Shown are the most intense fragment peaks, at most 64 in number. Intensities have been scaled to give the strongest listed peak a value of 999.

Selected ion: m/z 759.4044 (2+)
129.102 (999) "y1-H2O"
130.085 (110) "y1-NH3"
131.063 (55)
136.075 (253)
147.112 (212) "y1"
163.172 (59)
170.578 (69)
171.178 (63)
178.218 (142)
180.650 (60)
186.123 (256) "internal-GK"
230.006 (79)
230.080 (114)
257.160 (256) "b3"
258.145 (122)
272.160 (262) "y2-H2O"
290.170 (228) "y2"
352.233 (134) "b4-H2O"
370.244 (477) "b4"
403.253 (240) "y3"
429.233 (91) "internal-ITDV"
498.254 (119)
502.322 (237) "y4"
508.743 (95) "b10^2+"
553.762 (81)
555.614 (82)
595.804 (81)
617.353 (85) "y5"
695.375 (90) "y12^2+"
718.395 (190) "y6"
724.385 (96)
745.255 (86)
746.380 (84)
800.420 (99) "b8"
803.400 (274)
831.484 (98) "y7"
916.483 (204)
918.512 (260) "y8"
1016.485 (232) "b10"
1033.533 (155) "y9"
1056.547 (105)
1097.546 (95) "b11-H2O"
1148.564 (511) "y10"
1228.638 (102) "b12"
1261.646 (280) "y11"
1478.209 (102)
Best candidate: AGKLDDSITDVIE(me)K
How sure: very likely
Mods: methylation on E13
Elemental formula: C65H112N16O25
Calculated monoisotopic mass: 1516.7985 Da
Protein: ATP synthase subunit alpha (atpA, A5FL34)
Location: 502-515

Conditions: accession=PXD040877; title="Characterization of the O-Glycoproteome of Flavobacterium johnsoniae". The material is from Flavobacterium johnsoniae UW101. Recorded for this sample: strain: UW101; extract: SDS-PAGE gel bands, trypsin digest. The digestion used trypsin. The data come from Orbitrap Fusion Lumos.